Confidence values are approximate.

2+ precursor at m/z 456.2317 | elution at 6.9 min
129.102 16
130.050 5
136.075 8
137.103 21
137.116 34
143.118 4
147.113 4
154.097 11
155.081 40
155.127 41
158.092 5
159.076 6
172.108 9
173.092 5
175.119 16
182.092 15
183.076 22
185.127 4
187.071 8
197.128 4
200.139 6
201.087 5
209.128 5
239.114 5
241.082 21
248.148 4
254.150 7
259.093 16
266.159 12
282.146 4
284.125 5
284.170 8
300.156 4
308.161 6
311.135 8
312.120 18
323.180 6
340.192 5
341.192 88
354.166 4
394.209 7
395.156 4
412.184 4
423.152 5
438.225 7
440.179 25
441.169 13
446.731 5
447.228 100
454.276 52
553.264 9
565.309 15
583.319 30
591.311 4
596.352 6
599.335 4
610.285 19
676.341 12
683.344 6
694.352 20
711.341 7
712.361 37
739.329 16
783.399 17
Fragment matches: 137.116 [y1-H2O]; 155.127 [y1]; 159.076 [internal-GE-CO]; 172.108 [a2]; 173.092 [internal-AE-CO]; 182.092 [b2-H2O]; 183.076 [b2-NH3]; 187.071 [internal-GE]; 201.087 [internal-AE]; 241.082 [internal-EE-H2O]; 259.093 [internal-EE]; 266.159 [y2-H2O]; 282.146 [internal-EIG-H2O]; 284.170 [y2]; 300.156 [internal-EIG]; 311.135 [b3-H2O]; 312.120 [b3-NH3]; 323.180 [y3-H2O]; 341.192 [y3]; 440.179 [b4-H2O]; 447.228 [p-H2O++]; 454.276 [y4]; 553.264 [b5-H2O]; 565.309 [y5-H2O]; 583.319 [y5]; 610.285 [b6-H2O]; 694.352 [y6-H2O]; 712.361 [y6]; 739.329 [b7-H2O]; 783.399 [y7]
What it could be:
1. QAEEIGEK(+8.01), 0.99
PTMs: a heavy SILAC label on K8; Error: +0.1 ppm; Explained intensity: 71%; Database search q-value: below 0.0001; From protein: Plectin (PLEC, Q15149); Position in protein: 2546-2553; Protein's organism: Homo sapiens; Precursor neutral mass: 910.449 Da; Order not shown by the fragments: none

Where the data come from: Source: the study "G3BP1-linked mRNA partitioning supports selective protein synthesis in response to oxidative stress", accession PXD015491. Organism of origin: Homo sapiens. Sample conditions: strain: PC-3; material: cells; extract: streptavidin pull-down of APEX-biotinylated proteins; silac mix: light empty-vector APEX control and heavy APEX-G3BP1. Peptides were generated by digestion with trypsin. Instrument used: Orbitrap Fusion Lumos. Fragmentation used: HCD.